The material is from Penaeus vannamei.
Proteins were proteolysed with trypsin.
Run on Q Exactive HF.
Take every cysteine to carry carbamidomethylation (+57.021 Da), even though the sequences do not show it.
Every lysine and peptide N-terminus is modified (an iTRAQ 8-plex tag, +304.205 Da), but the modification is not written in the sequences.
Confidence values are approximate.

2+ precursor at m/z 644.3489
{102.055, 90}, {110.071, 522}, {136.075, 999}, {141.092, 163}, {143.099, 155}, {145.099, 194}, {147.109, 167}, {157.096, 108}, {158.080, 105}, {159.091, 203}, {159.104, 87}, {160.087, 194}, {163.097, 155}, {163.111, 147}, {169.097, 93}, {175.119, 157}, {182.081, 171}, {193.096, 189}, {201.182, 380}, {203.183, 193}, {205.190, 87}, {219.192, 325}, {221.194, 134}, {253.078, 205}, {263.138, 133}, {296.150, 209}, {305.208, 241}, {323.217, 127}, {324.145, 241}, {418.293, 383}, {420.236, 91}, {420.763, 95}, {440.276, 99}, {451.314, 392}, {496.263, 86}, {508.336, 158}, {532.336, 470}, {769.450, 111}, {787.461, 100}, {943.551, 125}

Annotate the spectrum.
182.081 is y1 +Y; 418.293 is b1 +L; 532.336 is b2 +N; 787.461 is b5 +PGT; 943.551 is b7 +VG; 769.450 is b5-H2O; 136.075 is immonium Y

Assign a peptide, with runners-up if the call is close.
LNPGTVGYY 0.99